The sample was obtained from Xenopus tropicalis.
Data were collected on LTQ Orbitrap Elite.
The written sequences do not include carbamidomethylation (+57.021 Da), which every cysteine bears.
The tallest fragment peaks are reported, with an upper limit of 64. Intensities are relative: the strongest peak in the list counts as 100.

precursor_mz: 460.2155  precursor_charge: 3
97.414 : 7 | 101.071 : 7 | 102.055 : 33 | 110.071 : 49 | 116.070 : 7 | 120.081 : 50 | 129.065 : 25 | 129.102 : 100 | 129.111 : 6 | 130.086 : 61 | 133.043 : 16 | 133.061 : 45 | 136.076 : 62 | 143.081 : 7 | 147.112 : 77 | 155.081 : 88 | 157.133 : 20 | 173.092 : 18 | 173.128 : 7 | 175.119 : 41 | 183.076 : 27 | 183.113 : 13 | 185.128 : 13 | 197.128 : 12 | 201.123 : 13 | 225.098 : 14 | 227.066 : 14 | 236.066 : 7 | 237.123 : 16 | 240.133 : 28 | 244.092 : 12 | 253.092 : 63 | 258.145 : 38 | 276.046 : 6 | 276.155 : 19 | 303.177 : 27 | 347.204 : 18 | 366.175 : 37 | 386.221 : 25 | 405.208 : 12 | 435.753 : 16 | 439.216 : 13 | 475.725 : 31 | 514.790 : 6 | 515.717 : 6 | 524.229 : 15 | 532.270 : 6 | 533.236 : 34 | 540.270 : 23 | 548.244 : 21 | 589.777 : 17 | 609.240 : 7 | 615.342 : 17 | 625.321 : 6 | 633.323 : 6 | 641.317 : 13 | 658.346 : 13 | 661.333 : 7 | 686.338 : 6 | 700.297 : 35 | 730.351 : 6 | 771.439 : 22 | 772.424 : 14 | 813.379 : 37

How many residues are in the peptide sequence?
11 amino acid residues.

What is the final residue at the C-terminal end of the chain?
Lysine, i.e. K.

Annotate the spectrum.
147.112 = y(1) | 276.155 = y(2) | 439.216 = y(3) | 540.270 = y(4) | 700.297 = y(5) | 813.379 = y(6) | 475.725 = y(7)++ | 533.236 = y(8)++ | 589.777 = y(9)++ | 129.102 = y(1)-H2O | 130.086 = y(1)-NH3 | 258.145 = y(2)-H2O | 524.229 = y(8)-H2O++ | 183.076 = b(2)-H2O | 548.244 = b(5)-H2O | 661.333 = b(6)-H2O | 102.055 = a(1) | 173.092 = a(2) | 157.133 = internal-AL-CO | 185.128 = internal-AL | 225.098 = internal-DH-CO | 253.092 = internal-DH | 366.175 = internal-LDH | 110.071 = imm(H) | 133.043 = imm(C(cam)) | 136.076 = imm(Y)

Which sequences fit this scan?
1) EALDHLCTYEK - near certain, 99%

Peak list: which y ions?
y1, y2, y3, y4, y5, y6, y7, y8 and y9.